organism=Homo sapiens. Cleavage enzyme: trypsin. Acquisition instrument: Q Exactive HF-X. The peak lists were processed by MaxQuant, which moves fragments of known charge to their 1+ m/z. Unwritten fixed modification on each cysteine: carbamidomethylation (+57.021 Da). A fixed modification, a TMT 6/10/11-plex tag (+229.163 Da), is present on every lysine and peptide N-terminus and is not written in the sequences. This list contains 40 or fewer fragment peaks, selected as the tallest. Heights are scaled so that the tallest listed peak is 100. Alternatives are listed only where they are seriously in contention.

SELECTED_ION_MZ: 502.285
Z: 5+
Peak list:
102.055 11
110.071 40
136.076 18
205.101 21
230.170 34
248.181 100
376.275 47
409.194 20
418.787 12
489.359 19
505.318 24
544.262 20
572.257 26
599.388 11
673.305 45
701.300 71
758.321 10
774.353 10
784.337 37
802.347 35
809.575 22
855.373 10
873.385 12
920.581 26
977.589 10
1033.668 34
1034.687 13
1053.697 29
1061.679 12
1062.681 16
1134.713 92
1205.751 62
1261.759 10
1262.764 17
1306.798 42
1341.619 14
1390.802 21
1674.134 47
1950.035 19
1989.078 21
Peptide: YTCHVQHEGLPKPLTLR, toss-up
Measured neutral mass: 2506.389 Da
Explained peaks: 110.071 (imm. H); 230.170 (whole tag); 1053.697 (y7); 1989.078 (b13-NH3); 136.076 (imm. Y); 1341.619 (b9); 102.055 (imm. E); 599.388 (y5)